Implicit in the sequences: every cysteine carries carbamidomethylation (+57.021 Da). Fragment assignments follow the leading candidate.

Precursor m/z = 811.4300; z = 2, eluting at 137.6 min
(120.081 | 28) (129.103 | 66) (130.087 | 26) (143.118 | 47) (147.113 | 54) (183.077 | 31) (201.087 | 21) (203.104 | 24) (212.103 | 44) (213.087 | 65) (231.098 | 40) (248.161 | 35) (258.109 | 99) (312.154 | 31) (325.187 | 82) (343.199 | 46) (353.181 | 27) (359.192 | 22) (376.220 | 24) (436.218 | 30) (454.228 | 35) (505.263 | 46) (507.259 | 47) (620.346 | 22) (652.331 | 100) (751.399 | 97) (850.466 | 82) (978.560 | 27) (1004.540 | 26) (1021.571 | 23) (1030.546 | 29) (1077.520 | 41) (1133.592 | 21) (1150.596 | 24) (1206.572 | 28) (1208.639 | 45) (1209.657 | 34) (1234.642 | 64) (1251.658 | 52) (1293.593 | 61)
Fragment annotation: {"F immonium": 120.081, "y1-H2O": 129.103, "y1-NH3": 130.087, "y1": 147.113, "b2-H2O": 183.077, "b2": 201.087, "int. TE-CO": 203.104, "int. TE-H2O": 213.087, "int. TE": 231.098, "y2": 248.161, "b3": 258.109, "int. AGIT": 343.199, "b4-H2O": 353.181, "y3-NH3": 359.192, "y3": 376.220, "b5-H2O": 454.228, "y4": 505.263, "y5": 652.331, "y6": 751.399, "y7": 850.466, "y8-NH3": 1004.540, "y8": 1021.571, "y9-NH3": 1133.592, "y10-NH3": 1234.642, "y10": 1251.658}
Best hit: EAGITEK[Carbamyl]VVFEQTK (prob. 0.99)
Elemental formula: C71H116N18O25 | Theoretical neutral mass: 1620.8359 Da | Precursor error: +5.9 ppm | Bond coverage: 11 of 13 | Source protein: Triosephosphate isomerase (TPI1, P60174) | Residues: 136-149 | Taxon: Homo sapiens | Observed mass: 1620.845 Da

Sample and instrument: Source species: Homo sapiens. The sample was digested using trypsin. Fragmentation was done with HCD.